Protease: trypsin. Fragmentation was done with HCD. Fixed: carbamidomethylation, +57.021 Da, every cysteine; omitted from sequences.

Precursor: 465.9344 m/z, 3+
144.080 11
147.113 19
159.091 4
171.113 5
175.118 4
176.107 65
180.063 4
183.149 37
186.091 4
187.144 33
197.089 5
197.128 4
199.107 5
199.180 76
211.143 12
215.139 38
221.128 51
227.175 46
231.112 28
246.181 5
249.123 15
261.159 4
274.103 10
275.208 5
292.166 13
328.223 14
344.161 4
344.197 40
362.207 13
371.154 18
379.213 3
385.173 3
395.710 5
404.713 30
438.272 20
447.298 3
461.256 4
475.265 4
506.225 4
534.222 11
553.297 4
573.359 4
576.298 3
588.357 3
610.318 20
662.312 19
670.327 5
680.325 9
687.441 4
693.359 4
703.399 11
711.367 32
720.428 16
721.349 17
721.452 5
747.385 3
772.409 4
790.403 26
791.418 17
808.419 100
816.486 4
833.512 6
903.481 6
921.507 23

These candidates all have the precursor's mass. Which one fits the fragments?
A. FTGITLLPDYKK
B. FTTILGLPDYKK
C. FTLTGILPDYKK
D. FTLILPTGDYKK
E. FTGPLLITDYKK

D: FTLILPTGDYKK. How many b and y ions match? 5 for A, 5 for B, 6 for C, 12 for D and 5 for E.

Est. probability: 0.99
Peaks accounted for: y_1 147.113; y_2 275.208; y_3 438.272; y_4 553.297; y_5 610.318; y_6 711.367; y_7 808.419; y_7^2 404.713; y_8 921.507; y_8^2 461.256; b_2 249.123; b_3 362.207; y_6-H2O 693.359; y_7-H2O 790.403; y_7-H2O^2 395.710; b_2-H2O 231.112; b_3-H2O 344.197; a_2 221.128; int. PT-CO 171.113; int. LP-CO 183.149; int. TL-CO 187.144; int. TL-H2O 197.128; int. PT 199.107; int. LI-CO 199.180; int. LP 211.143; int. TL 215.139; int. LI 227.175; int. TGD 274.103; int. YK 292.166; int. TLI 328.223; int. PTGD 371.154; int. PTGDY 534.222; int. PTGDYK 662.312